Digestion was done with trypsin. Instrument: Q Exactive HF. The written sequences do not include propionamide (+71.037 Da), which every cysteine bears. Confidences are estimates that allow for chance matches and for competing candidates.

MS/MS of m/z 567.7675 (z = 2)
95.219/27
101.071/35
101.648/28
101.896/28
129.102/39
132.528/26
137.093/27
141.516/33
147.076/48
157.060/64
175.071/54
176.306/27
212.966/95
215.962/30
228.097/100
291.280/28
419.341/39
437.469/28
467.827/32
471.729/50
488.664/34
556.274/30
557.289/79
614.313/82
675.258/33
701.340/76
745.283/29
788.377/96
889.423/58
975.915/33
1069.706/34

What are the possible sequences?
SSATSSGPPSEK 99%

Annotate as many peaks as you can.
129.102 (y1-H2O), 147.076 (a2), 157.060 (b2-H2O), 175.071 (b2), 228.097 (b3-H2O), 471.729 (y10-H2O^2), 557.289 (y5), 614.313 (y6), 701.340 (y7), 788.377 (y8), 889.423 (y9)